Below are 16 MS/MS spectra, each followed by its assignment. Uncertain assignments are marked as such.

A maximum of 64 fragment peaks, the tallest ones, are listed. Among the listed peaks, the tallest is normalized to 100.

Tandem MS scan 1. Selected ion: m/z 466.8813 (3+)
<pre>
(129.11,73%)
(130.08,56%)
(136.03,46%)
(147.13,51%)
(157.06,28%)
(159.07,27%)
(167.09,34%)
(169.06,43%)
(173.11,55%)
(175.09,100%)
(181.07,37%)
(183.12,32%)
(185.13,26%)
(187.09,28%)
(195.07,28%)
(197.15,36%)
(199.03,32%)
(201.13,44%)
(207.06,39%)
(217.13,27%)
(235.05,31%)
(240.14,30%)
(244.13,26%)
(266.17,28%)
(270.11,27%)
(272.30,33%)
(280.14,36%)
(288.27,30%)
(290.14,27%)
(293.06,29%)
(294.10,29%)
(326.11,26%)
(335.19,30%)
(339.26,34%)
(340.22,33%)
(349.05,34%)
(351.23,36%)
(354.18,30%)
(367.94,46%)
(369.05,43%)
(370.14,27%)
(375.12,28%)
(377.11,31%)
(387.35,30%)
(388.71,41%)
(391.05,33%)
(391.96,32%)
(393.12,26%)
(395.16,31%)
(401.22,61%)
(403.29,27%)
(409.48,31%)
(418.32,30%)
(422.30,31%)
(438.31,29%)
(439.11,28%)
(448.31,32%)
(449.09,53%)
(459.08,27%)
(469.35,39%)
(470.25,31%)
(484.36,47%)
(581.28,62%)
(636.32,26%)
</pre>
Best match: VTSFSTPPT(ph)PER (0.90); alternatively VTSFST(ph)PPTPER (0.05)
Precursor error: -0.5 ppm
Protein: Uncharacterized protein KIAA0930 homolog (Q3UE31)
Measured neutral mass: 1397.622 Da
Order not shown by the fragments: V1-T2, F4-T6, P10-E11
Ions assigned (best match): 157.06 y1-H2O | 173.11 a2 | 175.09 y1 | 201.13 b2 | 270.11 b3-H2O | 288.27 b3 | 388.71 y6^2 | 401.22 y3 | 409.48 b8^2 | 581.28 y5-H3PO4

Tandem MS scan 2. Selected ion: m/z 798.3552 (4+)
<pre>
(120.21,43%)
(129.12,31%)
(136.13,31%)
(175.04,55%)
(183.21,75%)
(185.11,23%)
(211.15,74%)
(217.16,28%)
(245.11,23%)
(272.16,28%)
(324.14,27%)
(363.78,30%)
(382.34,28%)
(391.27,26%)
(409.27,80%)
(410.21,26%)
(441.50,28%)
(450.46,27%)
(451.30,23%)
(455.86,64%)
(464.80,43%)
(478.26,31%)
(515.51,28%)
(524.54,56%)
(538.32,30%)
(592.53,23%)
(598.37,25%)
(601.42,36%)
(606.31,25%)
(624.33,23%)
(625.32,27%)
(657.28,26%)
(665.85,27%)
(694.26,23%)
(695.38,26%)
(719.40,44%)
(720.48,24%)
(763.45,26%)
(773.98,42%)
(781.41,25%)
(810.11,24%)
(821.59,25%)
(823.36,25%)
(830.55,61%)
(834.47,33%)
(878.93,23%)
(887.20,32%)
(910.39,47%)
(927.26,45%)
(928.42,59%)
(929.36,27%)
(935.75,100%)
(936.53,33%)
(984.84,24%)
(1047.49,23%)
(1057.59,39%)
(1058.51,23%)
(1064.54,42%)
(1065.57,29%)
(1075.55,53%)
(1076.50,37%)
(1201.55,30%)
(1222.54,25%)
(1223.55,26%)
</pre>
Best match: none found
Measured neutral mass: 3189.392 Da

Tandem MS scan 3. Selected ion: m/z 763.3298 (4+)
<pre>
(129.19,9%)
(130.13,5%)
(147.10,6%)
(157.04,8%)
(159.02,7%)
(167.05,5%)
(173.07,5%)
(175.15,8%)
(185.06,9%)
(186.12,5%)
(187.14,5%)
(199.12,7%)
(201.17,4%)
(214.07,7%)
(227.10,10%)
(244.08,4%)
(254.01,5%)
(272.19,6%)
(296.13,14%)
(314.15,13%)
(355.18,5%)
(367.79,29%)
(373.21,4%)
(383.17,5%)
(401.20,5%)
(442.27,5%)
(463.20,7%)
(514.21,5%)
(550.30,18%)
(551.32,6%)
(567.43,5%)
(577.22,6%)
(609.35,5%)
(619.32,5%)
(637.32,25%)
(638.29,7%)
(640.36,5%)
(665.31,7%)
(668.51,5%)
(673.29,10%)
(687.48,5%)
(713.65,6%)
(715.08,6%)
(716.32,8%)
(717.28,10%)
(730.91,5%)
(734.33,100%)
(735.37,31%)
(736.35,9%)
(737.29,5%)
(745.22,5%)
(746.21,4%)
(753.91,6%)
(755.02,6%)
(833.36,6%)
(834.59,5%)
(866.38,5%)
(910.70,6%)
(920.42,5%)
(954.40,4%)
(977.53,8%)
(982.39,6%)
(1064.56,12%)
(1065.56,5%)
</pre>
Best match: EDKS(ph)PSEESTTTTSPESISGSVPSSGSSGR (0.45); alternatively EDKSPSEESTTTTS(ph)PESISGSVPSSGSSGR (0.15); alternatively EDKSPSEESTT(ph)TTSPESISGSVPSSGSSGR (0.05); alternatively EDKSPSEEST(ph)TTTSPESISGSVPSSGSSGR (0.05); alternatively something unlisted (0.30)
Measured neutral mass: 3049.290 Da
Ions assigned (best match): 175.15 y1 | 187.14 b3^2 | 227.10 b2-H2O | 355.18 b3-H2O | 367.79 y8^2 | 373.21 b3 | 442.27 b4-H3PO4 | 463.20 y5 | 550.30 y6 | 551.32 y6 13C | 637.32 y7 | 638.29 y7 13C | 716.32 y8-H2O | 717.28 y8-NH3 | 734.33 y8 | 735.37 y8 13C | 833.36 y9 | 920.42 y10 | 954.40 a8 | 977.53 y11 | 982.39 b8 | 1064.56 y12 | 1065.56 y12 13C

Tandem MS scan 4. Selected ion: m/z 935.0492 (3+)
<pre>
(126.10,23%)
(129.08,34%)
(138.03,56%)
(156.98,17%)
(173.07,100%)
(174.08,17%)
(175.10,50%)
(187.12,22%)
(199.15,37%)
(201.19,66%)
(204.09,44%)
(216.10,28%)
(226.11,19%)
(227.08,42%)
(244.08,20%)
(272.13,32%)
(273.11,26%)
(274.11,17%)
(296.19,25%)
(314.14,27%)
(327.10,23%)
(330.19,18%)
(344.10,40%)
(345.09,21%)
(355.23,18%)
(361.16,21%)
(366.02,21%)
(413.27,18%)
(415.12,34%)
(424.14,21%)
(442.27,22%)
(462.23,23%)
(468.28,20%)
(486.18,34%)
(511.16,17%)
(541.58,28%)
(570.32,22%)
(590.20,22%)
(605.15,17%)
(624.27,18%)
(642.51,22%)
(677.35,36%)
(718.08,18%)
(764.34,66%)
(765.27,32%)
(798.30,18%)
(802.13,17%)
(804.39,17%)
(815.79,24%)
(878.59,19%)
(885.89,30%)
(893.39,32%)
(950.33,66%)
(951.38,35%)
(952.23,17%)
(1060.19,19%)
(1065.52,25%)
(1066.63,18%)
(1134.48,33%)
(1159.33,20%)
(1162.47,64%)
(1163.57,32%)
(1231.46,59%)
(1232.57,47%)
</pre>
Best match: SLEPESQQSSAENSPS(ph)DGESSQTWR (0.45); alternatively SLEPESQQSSAENS(ph)PSDGESSQTWR (0.20); alternatively SLEPES(ph)QQSSAENSPSDGESSQTWR (0.15); alternatively SLEPESQQS(ph)SAENSPSDGESSQTWR (0.10)
Protein: Protein HID1 (Hid1, Q8R1F6)
Measured neutral mass: 2802.126 Da
Ions assigned (best match): 173.07 a2 | 175.10 y1 | 201.19 b2 | 330.19 b3 | 361.16 y2 | 462.23 y3 | 590.20 y4 | 677.35 y5 | 764.34 y6 | 765.27 y6 13C | 878.59 b17-H3PO4^2 | 893.39 y7 | 950.33 y8 | 951.38 y8 13C | 1065.52 y9 | 1066.63 y9 13C | 1134.48 y10-H3PO4 | 1162.47 b22-H2O^2 | 1231.46 y11-H3PO4 | 1232.57 y11-H3PO4 13C

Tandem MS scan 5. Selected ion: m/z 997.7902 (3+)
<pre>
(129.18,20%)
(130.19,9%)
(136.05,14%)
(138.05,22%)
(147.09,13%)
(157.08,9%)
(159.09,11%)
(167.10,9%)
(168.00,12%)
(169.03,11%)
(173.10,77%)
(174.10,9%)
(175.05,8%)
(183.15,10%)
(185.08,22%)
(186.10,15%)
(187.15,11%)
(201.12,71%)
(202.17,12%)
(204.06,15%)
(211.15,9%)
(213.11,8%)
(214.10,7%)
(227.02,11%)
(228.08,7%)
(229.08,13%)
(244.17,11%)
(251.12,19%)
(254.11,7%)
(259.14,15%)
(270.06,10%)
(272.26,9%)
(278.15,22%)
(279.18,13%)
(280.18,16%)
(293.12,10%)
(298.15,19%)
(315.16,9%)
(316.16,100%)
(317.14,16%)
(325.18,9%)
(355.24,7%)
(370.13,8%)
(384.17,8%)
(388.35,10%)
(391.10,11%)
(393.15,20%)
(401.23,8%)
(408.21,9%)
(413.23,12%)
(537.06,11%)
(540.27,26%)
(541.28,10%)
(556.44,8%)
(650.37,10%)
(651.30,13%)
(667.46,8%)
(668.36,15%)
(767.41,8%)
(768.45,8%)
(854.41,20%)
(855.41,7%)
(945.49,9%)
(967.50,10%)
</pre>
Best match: unassigned
Measured neutral mass: 2990.349 Da

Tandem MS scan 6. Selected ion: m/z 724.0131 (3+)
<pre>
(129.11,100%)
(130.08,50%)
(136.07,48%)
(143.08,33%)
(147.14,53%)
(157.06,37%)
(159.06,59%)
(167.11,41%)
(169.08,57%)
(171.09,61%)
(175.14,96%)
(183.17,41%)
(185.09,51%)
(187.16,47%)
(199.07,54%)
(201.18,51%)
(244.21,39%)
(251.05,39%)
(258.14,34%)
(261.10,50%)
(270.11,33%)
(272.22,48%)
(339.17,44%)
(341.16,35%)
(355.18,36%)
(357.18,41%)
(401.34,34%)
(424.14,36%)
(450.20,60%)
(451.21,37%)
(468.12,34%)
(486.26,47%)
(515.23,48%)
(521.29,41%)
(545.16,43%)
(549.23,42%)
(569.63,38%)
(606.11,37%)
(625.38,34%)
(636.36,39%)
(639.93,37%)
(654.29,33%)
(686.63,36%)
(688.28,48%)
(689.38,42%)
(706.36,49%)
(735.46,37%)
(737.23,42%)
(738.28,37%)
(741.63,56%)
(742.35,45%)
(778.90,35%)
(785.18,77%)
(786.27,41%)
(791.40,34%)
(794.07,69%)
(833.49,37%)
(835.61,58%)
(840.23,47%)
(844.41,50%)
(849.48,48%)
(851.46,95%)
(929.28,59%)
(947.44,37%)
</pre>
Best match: not identified
Measured neutral mass: 2169.017 Da

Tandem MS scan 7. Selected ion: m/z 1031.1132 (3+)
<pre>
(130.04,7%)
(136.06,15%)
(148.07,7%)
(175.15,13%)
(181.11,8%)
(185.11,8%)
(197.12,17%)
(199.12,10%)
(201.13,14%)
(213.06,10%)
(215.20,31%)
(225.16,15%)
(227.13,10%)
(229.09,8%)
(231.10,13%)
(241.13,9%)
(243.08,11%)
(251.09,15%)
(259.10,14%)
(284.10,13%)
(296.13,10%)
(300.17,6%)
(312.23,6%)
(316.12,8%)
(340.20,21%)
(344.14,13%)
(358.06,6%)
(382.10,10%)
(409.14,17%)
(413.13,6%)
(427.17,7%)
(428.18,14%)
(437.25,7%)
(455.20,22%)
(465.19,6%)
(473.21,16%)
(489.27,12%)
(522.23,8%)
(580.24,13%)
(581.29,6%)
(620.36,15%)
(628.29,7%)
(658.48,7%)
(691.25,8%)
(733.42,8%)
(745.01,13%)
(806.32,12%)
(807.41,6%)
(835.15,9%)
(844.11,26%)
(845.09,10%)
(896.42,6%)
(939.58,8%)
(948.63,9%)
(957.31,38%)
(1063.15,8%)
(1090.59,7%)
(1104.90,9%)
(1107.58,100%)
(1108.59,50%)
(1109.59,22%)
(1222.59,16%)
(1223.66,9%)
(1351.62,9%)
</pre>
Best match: ELDDISLT(ph)PDPEPTHEDPNYLMANER (0.80); alternatively ELDDIS(ph)LTPDPEPTHEDPNYLMANER (0.15)
Protein: Protein RUFY3 (Rufy3, Q9D394)
Measured neutral mass: 3090.318 Da
Ions assigned (best match): 136.06 immonium Y | 175.15 y1 | 215.20 a2 | 225.16 b2-H2O | 243.08 b2 | 340.20 b3-H2O | 358.06 b3 | 455.20 b4-H2O | 473.21 b4 | 489.27 y4 | 620.36 y5 | 733.42 y6 | 745.01 y12^2 | 835.15 y14-H2O^2 | 844.11 y14^2 | 896.42 y7 | 957.31 y16^2 | 1063.15 y18^2 | 1090.59 y9-NH3 | 1107.58 y9 | 1108.59 y9 13C | 1222.59 y10 | 1223.66 y10 13C | 1351.62 y11

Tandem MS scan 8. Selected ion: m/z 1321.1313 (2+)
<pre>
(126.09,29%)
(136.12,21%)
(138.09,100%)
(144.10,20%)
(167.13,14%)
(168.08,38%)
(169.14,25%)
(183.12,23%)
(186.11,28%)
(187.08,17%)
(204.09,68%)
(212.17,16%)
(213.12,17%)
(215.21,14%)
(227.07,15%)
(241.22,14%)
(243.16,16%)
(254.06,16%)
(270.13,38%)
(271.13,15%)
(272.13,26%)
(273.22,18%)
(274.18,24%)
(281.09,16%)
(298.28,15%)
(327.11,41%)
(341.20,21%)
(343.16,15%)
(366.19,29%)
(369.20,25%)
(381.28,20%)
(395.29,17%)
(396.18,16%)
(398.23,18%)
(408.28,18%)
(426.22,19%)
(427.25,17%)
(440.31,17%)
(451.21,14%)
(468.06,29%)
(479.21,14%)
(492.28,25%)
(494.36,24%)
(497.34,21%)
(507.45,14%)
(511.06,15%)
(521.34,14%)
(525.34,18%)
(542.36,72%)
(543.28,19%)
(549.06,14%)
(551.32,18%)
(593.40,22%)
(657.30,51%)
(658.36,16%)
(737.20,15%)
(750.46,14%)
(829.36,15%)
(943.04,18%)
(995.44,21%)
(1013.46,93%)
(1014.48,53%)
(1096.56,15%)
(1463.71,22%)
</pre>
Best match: no reliable match
Measured neutral mass: 2640.248 Da

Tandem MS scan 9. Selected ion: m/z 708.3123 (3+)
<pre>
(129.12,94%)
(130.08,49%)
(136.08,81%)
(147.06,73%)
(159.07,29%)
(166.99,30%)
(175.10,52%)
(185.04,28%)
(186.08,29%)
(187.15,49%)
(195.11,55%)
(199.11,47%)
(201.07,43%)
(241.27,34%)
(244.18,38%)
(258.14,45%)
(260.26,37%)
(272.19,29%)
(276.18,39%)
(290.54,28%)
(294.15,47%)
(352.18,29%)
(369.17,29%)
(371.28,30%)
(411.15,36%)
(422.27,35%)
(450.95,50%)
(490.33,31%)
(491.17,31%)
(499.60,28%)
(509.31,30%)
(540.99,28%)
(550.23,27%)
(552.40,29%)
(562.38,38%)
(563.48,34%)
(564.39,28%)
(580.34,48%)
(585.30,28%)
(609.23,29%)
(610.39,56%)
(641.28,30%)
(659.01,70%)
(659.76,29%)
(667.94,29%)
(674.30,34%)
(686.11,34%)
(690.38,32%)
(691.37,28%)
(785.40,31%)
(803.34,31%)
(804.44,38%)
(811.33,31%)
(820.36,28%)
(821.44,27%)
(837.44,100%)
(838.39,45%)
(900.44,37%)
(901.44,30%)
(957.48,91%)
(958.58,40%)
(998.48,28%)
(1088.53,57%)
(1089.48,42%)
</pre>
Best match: no confident match
Measured neutral mass: 2121.915 Da

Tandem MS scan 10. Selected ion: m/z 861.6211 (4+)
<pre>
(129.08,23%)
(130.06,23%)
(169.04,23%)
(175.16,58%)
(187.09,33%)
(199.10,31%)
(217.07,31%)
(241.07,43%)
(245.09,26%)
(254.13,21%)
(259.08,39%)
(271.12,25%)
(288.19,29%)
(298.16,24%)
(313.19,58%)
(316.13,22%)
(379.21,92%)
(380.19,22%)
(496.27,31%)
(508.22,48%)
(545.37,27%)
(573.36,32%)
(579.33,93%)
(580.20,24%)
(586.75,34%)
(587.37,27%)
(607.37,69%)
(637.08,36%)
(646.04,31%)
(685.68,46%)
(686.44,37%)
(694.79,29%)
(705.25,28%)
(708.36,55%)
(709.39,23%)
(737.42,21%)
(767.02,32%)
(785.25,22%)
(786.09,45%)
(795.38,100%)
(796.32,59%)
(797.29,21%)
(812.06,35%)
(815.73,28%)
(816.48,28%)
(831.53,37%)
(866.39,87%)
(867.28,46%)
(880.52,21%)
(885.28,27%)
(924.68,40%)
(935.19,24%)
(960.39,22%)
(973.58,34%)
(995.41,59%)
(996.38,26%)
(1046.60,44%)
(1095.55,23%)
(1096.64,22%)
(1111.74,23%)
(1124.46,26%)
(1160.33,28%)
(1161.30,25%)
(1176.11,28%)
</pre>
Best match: no confident match
Measured neutral mass: 3442.455 Da

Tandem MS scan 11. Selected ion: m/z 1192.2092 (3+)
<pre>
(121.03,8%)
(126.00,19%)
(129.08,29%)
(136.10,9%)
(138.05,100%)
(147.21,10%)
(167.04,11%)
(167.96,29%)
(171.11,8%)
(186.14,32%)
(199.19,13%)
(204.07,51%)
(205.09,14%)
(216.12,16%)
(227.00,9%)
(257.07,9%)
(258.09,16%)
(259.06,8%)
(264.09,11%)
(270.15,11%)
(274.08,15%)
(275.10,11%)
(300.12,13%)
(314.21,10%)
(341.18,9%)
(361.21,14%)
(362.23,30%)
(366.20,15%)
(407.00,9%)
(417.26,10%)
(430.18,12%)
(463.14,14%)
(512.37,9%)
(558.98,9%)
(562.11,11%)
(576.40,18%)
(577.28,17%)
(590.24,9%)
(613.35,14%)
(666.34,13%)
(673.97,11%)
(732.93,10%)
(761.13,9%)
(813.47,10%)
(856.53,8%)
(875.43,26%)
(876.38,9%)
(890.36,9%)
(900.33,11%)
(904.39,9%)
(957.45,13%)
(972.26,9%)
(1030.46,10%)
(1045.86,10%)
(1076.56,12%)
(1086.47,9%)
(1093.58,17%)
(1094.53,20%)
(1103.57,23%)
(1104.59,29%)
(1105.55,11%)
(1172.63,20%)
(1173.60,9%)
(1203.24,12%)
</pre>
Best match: unassigned
Measured neutral mass: 3573.606 Da

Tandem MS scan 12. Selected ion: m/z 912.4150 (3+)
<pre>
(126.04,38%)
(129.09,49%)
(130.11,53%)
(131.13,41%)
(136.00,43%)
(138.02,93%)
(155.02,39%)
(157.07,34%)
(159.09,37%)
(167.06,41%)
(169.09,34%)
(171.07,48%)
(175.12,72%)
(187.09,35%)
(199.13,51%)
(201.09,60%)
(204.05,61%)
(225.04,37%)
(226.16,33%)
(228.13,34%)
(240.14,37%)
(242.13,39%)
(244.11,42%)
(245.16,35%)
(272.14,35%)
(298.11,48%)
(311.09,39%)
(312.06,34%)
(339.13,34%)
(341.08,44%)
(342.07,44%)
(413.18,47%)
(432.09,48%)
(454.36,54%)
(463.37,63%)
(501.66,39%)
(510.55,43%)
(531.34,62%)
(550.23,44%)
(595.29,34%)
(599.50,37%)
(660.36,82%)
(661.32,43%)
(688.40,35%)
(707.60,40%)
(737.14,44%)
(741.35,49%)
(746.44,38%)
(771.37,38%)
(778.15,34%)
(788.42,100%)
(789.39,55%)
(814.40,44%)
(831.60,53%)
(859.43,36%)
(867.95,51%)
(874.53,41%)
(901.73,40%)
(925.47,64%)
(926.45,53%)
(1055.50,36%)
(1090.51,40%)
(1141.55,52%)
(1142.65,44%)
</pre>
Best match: unassigned
Measured neutral mass: 2734.223 Da

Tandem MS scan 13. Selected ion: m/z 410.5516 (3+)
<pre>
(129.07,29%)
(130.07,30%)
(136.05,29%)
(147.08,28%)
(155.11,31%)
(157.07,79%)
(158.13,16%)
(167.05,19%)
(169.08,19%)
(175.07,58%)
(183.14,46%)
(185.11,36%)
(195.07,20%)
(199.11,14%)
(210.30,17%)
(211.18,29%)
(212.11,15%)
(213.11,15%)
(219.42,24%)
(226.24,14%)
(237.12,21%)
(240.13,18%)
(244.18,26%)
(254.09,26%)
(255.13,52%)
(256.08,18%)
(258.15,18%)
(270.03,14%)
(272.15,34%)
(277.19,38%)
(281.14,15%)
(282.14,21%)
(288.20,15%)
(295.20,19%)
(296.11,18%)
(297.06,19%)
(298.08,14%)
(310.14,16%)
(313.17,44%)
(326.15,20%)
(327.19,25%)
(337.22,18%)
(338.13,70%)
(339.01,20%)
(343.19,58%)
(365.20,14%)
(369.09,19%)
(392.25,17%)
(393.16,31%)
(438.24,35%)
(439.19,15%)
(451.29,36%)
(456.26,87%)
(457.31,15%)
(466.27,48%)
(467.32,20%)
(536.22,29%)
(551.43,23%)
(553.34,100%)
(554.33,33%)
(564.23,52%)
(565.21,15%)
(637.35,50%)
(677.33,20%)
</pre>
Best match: RT(ph)PELPLAPR (0.90); alternatively RT(ph)LILSSGFR (0.05)
Precursor error: +0.0 ppm
Measured neutral mass: 1228.633 Da
Order not shown by the fragments: R1-T2, P3-E4
Ions assigned (best match): 129.07 a1 | 157.07 y1-H2O | 169.08 b3-H3PO4^2 | 175.07 y1 | 240.13 b2-H3PO4 | 272.15 y2 | 277.19 y5^2 | 310.14 a2 | 326.15 y3-NH3 | 337.22 b3-H3PO4 | 338.13 b2 | 343.19 y3 | 438.24 y4-H2O | 456.26 y4 | 457.31 y4 13C | 466.27 b4-H3PO4 | 467.32 b4-H3PO4 13C | 553.34 y5 | 554.33 y5 13C | 564.23 b4 | 565.21 b4 13C | 677.33 b5

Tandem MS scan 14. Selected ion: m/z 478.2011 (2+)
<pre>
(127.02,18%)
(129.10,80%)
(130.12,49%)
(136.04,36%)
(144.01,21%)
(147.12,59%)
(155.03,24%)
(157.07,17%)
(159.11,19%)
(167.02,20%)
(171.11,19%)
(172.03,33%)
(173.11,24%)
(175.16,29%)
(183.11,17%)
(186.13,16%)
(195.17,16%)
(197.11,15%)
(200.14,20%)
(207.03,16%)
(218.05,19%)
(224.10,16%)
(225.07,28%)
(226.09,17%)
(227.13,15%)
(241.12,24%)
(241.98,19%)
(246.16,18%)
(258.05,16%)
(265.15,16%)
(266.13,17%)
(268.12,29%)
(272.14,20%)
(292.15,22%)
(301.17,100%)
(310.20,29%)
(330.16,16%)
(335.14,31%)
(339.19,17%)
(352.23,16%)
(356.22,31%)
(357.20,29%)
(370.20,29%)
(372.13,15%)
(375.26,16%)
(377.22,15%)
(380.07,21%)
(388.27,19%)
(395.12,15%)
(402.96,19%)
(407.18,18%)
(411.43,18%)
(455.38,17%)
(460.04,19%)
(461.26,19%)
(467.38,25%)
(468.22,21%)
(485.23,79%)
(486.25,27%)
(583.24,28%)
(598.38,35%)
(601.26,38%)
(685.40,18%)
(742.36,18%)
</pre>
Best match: NGSLDS(ph)PGK selected as M+1 (0.90); alternatively NGS(ph)LDSPGK selected as M+1 (0.05)
Protein: Nuclear migration protein nudC (Nudc, O35685)
Measured neutral mass: 954.388 Da (M+1 peak)
Order not shown by the fragments: N1-G2, S3-L4, P7-G8
Ions assigned (best match): 129.10 y1-H2O | 144.01 a2 | 147.12 y1 | 155.03 b2-NH3 | 172.03 b2 | 186.13 y2-H2O | 241.12 b3-H2O | 292.15 y5^2 | 301.17 y3 | 370.20 y4-H3PO4 | 372.13 b4 | 468.22 y4 | 485.23 y5-H3PO4 | 486.25 y5-H3PO4 13C | 583.24 y5 | 598.38 y6-H3PO4 | 685.40 y7-H3PO4 | 742.36 y8-H3PO4

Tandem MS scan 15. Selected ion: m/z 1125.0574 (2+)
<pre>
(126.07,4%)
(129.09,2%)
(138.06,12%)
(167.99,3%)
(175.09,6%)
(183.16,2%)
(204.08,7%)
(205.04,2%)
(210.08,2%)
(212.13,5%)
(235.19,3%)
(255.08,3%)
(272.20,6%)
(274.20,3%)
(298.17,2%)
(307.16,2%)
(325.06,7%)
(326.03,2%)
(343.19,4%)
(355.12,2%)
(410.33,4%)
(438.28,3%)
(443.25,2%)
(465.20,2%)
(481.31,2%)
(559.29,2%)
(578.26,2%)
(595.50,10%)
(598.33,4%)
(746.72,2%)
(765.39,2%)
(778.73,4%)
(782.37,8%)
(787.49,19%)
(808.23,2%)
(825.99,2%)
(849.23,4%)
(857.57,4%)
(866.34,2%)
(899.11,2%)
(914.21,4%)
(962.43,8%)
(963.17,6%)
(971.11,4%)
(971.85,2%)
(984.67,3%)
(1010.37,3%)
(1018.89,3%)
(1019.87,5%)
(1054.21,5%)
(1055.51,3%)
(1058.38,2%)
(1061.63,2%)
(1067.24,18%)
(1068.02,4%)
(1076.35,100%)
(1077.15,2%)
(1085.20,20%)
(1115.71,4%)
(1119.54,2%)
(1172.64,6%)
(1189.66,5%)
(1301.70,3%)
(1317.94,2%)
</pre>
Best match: LPNLAS(ph)PSAEGPPRPSPGTAPR (0.95)
Precursor error: +0.0 ppm
Protein: Target of Myb1 membrane trafficking protein (Tom1, O88746)
Measured neutral mass: 2248.100 Da
Order not shown by the fragments: L1-L4, A5-S6, P7-E10, G11-R14, P15-S16, P17-T19
Ions assigned: 175.09 y1 | 183.16 a2 | 255.08 y2-NH3 | 272.20 y2 | 307.16 b3-H2O | 343.19 y3 | 410.33 a4 | 438.28 b4 | 481.31 a5 | 578.26 b6-H3PO4 | 595.50 y12^2 | 598.33 y6 | 765.39 y8-NH3 | 782.37 y8 | 787.49 y16^2 | 825.99 b17-H3PO4^2 | 857.57 y18-H3PO4^2 | 962.43 b10-H3PO4 | 971.11 y20-H3PO4^2 | 1076.35 precursor-H3PO4^2 | 1172.64 y12-NH3 | 1189.66 y12 | 1301.70 y13-NH3

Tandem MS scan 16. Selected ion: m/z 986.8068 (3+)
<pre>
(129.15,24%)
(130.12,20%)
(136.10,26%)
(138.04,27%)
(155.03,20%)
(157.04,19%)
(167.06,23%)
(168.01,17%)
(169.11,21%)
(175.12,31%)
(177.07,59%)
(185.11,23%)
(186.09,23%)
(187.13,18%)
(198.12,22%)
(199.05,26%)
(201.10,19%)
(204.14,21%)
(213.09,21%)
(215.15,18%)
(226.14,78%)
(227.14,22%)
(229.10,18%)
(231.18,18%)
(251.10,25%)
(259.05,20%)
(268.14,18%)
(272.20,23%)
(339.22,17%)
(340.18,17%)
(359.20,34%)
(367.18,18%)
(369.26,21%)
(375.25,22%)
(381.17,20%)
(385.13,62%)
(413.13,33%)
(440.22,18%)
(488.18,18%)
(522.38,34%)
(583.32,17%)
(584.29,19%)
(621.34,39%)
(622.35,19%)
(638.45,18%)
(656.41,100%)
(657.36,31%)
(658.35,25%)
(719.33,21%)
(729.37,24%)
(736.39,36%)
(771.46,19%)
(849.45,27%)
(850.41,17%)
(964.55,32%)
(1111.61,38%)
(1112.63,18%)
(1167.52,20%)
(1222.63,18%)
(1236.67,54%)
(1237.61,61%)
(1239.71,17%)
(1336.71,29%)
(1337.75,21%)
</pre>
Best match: no confident match
Measured neutral mass: 2957.399 Da

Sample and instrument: Species sampled: Mus musculus. Instrument for these spectra: Orbitrap Fusion Lumos. Fragment m/z values are accurate only to about 0.5.